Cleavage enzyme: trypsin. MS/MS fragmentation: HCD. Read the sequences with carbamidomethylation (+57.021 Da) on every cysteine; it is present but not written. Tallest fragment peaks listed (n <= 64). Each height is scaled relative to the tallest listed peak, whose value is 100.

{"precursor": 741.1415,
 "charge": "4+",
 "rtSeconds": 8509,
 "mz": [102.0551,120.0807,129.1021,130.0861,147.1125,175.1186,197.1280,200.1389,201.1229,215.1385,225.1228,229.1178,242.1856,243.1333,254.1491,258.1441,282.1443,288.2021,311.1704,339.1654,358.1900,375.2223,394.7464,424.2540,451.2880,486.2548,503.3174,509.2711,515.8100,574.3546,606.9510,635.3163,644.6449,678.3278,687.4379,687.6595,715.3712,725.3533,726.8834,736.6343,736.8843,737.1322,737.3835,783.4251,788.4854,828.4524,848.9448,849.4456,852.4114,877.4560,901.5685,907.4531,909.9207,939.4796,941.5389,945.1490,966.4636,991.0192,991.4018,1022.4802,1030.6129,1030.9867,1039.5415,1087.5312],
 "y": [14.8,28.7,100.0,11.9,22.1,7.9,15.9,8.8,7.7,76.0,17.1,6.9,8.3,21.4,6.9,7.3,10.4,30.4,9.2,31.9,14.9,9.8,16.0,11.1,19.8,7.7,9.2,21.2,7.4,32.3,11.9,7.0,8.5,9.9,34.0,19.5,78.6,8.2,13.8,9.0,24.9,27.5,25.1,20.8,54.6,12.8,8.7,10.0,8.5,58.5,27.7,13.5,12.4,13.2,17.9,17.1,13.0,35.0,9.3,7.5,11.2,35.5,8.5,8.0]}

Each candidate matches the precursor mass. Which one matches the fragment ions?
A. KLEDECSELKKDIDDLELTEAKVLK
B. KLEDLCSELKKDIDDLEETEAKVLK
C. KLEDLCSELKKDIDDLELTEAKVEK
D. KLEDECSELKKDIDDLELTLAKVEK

Choose D, KLEDECSELKKDIDDLELTLAKVEK. Matching b and y ions: 22 for A, 10 for B, 8 for C and 25 for D.

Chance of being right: 99%
Identified fragments: y1 +K at 147.11 | y3 +VE at 375.22 | y4 +K at 503.32 | y5 +A at 574.35 | y6 +L at 687.44 | y7 +T at 788.49 | y7++ at 394.75 | y8 +L at 901.57 | y8++ at 451.29 | y9 +E at 1030.61 | y9++ at 515.81 | y23+++ at 907.45 | y24+++ +L at 945.15 | b2 +KL at 242.19 | b4 +ED at 486.25 | b8 at 991.40 | b14++ at 852.41 | b15++ +D at 909.92 | b15+++ at 606.95 | b16++ +L at 966.46 | b16+++ at 644.64 | b17++ +E at 1030.99 | b17+++ at 687.66 | b18++ +L at 1087.53 | b18+++ at 725.35 | y1-H2O at 129.10 | y1-NH3 at 130.09 | y2-H2O at 258.14 | b17-NH3++ at 1022.48 | precursor-H2O++++ at 736.63 | precursor-NH3++++ at 736.88 | E immonium at 102.06 | precursor-NH3++++ isotope at 737.13 | precursor-NH3++++ 2nd isotope at 737.38